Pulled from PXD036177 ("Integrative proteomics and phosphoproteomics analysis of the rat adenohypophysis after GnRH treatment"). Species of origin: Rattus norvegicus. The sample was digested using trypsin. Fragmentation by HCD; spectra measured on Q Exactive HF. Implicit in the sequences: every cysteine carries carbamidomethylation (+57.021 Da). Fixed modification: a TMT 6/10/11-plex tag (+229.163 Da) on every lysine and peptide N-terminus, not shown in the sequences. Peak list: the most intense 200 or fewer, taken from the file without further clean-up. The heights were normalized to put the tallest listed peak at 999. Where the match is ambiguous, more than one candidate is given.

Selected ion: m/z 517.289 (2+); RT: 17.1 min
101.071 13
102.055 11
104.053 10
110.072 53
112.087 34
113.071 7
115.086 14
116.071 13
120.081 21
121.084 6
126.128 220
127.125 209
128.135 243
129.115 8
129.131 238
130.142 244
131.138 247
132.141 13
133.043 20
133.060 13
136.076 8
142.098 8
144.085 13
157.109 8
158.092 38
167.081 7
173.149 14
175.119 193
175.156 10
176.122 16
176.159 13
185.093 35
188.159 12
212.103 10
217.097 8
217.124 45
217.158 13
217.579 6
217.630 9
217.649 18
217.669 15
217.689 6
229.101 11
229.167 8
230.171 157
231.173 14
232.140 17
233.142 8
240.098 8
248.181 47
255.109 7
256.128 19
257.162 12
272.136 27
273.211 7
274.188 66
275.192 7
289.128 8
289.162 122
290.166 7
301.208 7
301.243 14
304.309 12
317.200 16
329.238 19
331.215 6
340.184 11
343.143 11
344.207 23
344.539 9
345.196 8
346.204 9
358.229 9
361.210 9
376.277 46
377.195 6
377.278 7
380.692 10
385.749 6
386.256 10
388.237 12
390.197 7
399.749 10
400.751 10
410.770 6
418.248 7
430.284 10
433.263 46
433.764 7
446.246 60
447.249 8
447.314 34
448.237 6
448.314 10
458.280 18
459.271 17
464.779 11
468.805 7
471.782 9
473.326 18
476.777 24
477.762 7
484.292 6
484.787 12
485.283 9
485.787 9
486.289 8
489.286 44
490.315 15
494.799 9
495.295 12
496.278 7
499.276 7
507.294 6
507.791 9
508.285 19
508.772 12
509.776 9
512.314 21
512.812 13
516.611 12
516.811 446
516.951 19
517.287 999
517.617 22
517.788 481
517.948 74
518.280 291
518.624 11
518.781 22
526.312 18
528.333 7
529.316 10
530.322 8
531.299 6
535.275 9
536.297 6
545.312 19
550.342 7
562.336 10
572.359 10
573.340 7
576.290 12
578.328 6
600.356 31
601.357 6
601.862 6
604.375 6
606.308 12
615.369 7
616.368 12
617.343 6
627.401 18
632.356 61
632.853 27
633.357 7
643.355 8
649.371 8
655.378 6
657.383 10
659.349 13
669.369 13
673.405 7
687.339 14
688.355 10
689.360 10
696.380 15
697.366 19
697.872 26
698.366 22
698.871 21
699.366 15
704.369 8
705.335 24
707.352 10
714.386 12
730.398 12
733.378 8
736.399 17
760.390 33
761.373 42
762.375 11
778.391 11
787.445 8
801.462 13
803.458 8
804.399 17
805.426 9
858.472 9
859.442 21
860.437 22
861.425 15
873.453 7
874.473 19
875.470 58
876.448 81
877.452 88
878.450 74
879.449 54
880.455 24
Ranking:
1. VEAACVR	probable, 95%
Modified residues: only the fixed ones
Monoisotopic mass: 1032.5589 Da
Bonds covered: 6 of 6
Taxon: Rattus norvegicus
Order not shown by the fragments: none
Annotated peaks: y1 = 175.119, y2 = 274.188, y5 = 576.290, y6 = 705.335, b1 = 329.238, b2 = 458.280, b3 = 529.316, b4 = 600.356, b5 = 760.390, b6 = 859.442, y1-18 = 157.109, y1-17 = 158.092, y2-17 = 257.162, a1 = 301.243, a2 = 430.284, a4 = 572.359, precursor-18^2 = 508.285, precursor-17^2 = 508.772, precursor^2 = 517.287, E immonium = 102.055, R-17 immonium = 112.087, R immonium = 129.115, C(cam) immonium = 133.043, tag ion = 230.171, reporter ion = 126.128, reporter ion = 127.125, reporter ion = 128.135, reporter ion = 129.131, reporter ion = 130.142, reporter ion = 131.138, reporter ion M+1 = 132.141, y1 M+1 = 176.122, tag ion M+1 = 231.173, y2 M+1 = 275.192, precursor^2 M+1 = 517.788, b3 M+1 = 530.322, b4 M+1 = 601.357